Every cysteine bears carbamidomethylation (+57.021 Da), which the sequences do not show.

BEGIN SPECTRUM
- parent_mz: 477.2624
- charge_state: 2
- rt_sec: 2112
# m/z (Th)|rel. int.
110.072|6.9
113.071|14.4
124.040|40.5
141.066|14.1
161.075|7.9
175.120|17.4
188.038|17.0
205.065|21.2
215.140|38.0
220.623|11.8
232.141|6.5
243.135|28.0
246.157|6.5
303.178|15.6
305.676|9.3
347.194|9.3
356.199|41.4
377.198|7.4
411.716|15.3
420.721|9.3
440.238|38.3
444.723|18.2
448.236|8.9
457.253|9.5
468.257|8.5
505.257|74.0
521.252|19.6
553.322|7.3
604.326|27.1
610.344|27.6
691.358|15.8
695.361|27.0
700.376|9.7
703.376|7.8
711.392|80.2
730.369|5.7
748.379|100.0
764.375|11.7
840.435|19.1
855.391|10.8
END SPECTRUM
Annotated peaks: {"175.120": "y1 +R", "232.141": "y2 +G", "303.178": "y3 +A", "440.238": "y4 +H", "220.623": "y4++", "553.322": "y5 +I", "610.344": "y6 +G", "305.676": "y6++", "711.392": "y7 +T", "356.199": "y7++", "840.435": "y8 +E", "420.721": "y8++", "243.135": "b2 +LE", "347.194": "y7-H2O++", "411.716": "y8-H2O++", "215.140": "a2", "468.257": "precursor-H2O++", "110.072": "H immonium"}
Assignment: LETGIHAGR (0.99)
Modifications: none
Formula: C40H68N14O13
Explained intensity: 45%
Bond coverage: 8 of 8
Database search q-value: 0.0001
Source protein: dihydrouracil dehydrogenase (NAD(+)) (RHE_CH03277, Q2K545)
Location: 4-12
Taxon: Rhizobium etli
Stretches of unproven order: none
Probable co-eluting peptide: GM[Oxidation]GSVGAMAR (2+, m/z 476.72): b2 205.065, y2 246.157, y3 377.198, y4 448.236, y5 505.257, y6 604.326, y7 691.358, y8 748.379

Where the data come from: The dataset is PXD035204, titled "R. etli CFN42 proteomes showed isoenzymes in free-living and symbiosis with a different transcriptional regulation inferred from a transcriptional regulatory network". Origin (species): Rhizobium etli CFN 42. The digestion used trypsin. Acquisition: HCD on LTQ.